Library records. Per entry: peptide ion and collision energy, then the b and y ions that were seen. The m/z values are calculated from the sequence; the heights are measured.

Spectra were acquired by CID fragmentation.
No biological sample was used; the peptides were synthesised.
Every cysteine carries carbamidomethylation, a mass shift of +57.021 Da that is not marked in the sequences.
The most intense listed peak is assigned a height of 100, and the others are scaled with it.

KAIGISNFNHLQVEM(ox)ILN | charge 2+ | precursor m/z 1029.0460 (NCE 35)
483.329 4.0 "b5"
506.264 1.0 "y4"
570.361 1.0 "b6"
635.307 1.0 "y5"
662.362 2.0 "b12(2+)"
684.404 2.0 "b7"
711.896 2.0 "b13(2+)"
734.375 1.0 "y6"
776.418 7.0 "b14(2+)"
831.472 3.0 "b8"
844.427 1.0 "y14(2+)"
849.935 29.0 "b15(2+)"
862.434 2.0 "y7"
906.477 59.0 "b16(2+)"
929.480 2.0 "y16(2+)"
945.515 6.0 "b9"
963.019 100.0 "b17(2+)"
964.999 4.0 "y17(2+)"
975.518 2.0 "y8"
1082.574 5.0 "b10"
1112.577 2.0 "y9"
1195.658 11.0 "b11"
1226.620 2.0 "y10"
1323.717 10.0 "b12"
1422.785 12.0 "b13"
1551.828 6.0 "b14"
1574.763 3.0 "y13"
1744.869 1.0 "y15"

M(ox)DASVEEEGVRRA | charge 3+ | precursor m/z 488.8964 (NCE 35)
246.156 3.0 "y2"
263.070 14.0 "b2"
279.677 5.0 "y5(2+)"
334.107 9.0 "b3"
344.198 8.0 "y6(2+)"
402.257 3.0 "y3"
408.720 20.0 "y7(2+)"
421.139 7.0 "b4"
473.241 38.0 "y8(2+)"
520.207 2.0 "b5"
522.775 39.0 "y9(2+)"
558.347 2.0 "y5"
566.291 95.0 "y10(2+)"
601.810 100.0 "y11(2+)"
659.323 40.0 "y12(2+)"
688.317 23.0 "b12(2+)"
778.292 1.0 "b7"
816.432 2.0 "y7"

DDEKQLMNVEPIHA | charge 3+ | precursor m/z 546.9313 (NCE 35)
170.603 2.0 "y3(2+)"
219.129 4.0 "y4(2+)"
227.114 5.0 "y2"
231.061 6.0 "b2"
244.603 7.0 "b4(2+)"
308.632 2.0 "b5(2+)"
333.184 4.0 "y6(2+)"
340.198 3.0 "y3"
360.104 3.0 "b3"
365.174 10.0 "b6(2+)"
390.206 16.0 "y7(2+)"
430.695 13.0 "b7(2+)"
437.251 49.0 "y4"
455.726 7.0 "y8(2+)"
487.716 25.0 "b8(2+)"
488.199 53.0 "b4"
512.268 14.0 "y9(2+)"
537.250 100.0 "b9(2+)"
566.293 43.0 "y5"
576.298 3.0 "y10(2+)"
601.772 25.0 "b10(2+)"
616.257 6.0 "b5"
640.345 9.0 "y11(2+)"
650.298 1.0 "b11(2+)"
665.362 20.0 "y6"
704.866 21.0 "y12(2+)"
706.840 2.0 "b12(2+)"
729.341 22.0 "b6"
762.380 7.0 "y13(2+)"
775.369 5.0 "b13(2+)"
779.405 24.0 "y7"
860.382 12.0 "b7"
910.445 1.0 "y8"
974.425 8.0 "b8"
1073.493 2.0 "b9"

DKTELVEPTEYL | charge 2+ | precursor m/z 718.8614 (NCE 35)
295.165 6.0 "y2"
474.219 2.0 "b4"
571.782 2.0 "b10(2+)"
587.304 6.0 "b5"
622.308 43.0 "y5"
653.314 17.0 "b11(2+)"
686.372 100.0 "b6"
751.351 73.0 "y6"
815.415 41.0 "b7"
850.419 7.0 "y7"
912.467 2.0 "b8"
963.503 3.0 "y8"
1013.515 2.0 "b9"
1142.558 13.0 "b10"
1193.594 2.0 "y10"
1305.621 2.0 "b11"

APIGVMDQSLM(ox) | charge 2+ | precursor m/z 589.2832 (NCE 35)
166.053 4.0 "y1"
279.137 10.0 "y2"
282.181 4.0 "b3"
366.169 7.0 "y3"
438.271 30.0 "b5"
494.228 5.0 "y4"
569.312 13.0 "b6"
609.255 10.0 "y5"
684.339 7.0 "b7"
740.295 29.0 "y6"
812.397 13.0 "b8"
896.385 10.0 "y8"
899.429 11.0 "b9"
1012.513 100.0 "b10"

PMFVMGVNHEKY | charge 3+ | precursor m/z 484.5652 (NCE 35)
182.081 10.1 "y1"
229.101 21.5 "b2"
288.642 2.5 "y4(2+)"
310.176 5.1 "y2"
345.664 5.1 "y5(2+)"
376.169 10.1 "b3"
395.198 5.1 "y6(2+)"
423.709 6.3 "y7(2+)"
439.219 7.6 "y3"
475.237 7.6 "b4"
489.229 7.6 "y8(2+)"
507.238 2.5 "b9(2+)"
538.763 16.5 "y9(2+)"
571.760 5.1 "b10(2+)"
576.278 7.6 "y4"
606.278 5.1 "b5"
612.298 100.0 "y10(2+)"
635.807 24.0 "b11(2+)"
663.299 10.1 "b6"
677.818 38.0 "y11(2+)"
690.321 12.7 "y5"
762.368 2.5 "b7"
789.389 2.5 "y6"
846.410 11.4 "y7"
977.451 13.9 "y8"
1076.519 1.3 "y9"

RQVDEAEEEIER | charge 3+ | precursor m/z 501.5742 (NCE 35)
175.119 16.0 "y1"
273.648 3.0 "y4(2+)"
285.167 2.0 "b2"
304.162 38.0 "y2"
314.656 4.0 "b5(2+)"
338.169 24.0 "y5(2+)"
350.175 30.0 "b6(2+)"
384.235 9.0 "b3"
402.690 22.0 "y6(2+)"
414.696 84.0 "b7(2+)"
417.246 57.0 "y3"
438.209 13.0 "y7(2+)"
479.217 57.0 "b8(2+)"
543.739 100.0 "b9(2+)"
546.288 55.0 "y4"
600.281 51.0 "b10(2+)"
628.305 31.0 "b5"
664.802 46.0 "b11(2+)"
675.331 66.0 "y5"
699.342 37.0 "b6"
804.373 20.0 "y6"
828.385 28.0 "b7"
875.411 3.0 "y7"
957.427 5.0 "b8"
1086.470 3.0 "b9"

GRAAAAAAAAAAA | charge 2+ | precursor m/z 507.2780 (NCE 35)
285.167 1.0 "b3"
356.204 4.0 "b4"
374.203 1.0 "y5"
391.717 15.0 "b10(2+)"
427.241 90.0 "b5"
445.241 1.0 "y6"
462.754 100.0 "b12(2+)"
498.278 9.0 "b6"
569.315 2.0 "b7"
640.353 3.0 "b8"
711.390 3.0 "b9"
782.427 5.0 "b10"
853.464 8.0 "b11"

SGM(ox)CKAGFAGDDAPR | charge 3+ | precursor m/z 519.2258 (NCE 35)
175.119 14.4 "y1"
229.622 3.1 "y4(2+)"
272.172 13.4 "y2"
287.135 2.1 "y5(2+)"
290.615 2.1 "b5(2+)"
292.096 3.1 "b3"
315.646 6.2 "y6(2+)"
326.133 5.2 "b6(2+)"
343.209 17.5 "y3"
351.164 18.6 "y7(2+)"
354.644 2.1 "b7(2+)"
424.698 6.2 "y8(2+)"
428.178 19.6 "b8(2+)"
452.127 10.3 "b4"
453.209 14.4 "y9(2+)"
458.236 34.0 "y4"
463.697 36.1 "b9(2+)"
488.728 7.2 "y10(2+)"
492.207 21.7 "b10(2+)"
549.721 24.7 "b11(2+)"
552.775 5.2 "y11(2+)"
573.263 26.8 "y5"
580.222 9.3 "b5"
607.234 15.5 "b12(2+)"
630.284 100.0 "y6"
632.791 34.0 "y12(2+)"
642.753 6.2 "b13(2+)"
651.259 35.1 "b6"
691.279 2.1 "b14(2+)"
701.321 27.8 "y7"
706.308 14.4 "y13(2+)"
708.280 9.3 "b7"
734.819 3.1 "y14(2+)"
848.390 2.1 "y8"
855.349 15.5 "b8"
905.411 2.1 "y9"
926.386 4.1 "b9"

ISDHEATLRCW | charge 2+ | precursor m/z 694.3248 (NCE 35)
316.150 1.0 "b3"
365.128 15.0 "y2"
368.184 2.0 "y5(2+)"
453.209 14.0 "b4"
512.265 11.0 "b9(2+)"
521.229 35.0 "y3"
536.753 100.0 "y8(2+)"
582.252 35.0 "b5"
592.280 46.0 "b10(2+)"
594.267 37.0 "y9(2+)"
634.313 26.0 "y4"
637.783 56.0 "y10(2+)"
653.289 29.0 "b6"
735.361 48.0 "y5"
754.337 12.0 "b7"
806.398 92.0 "y6"
867.421 16.0 "b8"
935.440 69.0 "y7"
1023.522 23.0 "b9"
1072.499 7.0 "y8"
1187.526 4.0 "y9"
1274.558 2.0 "y10"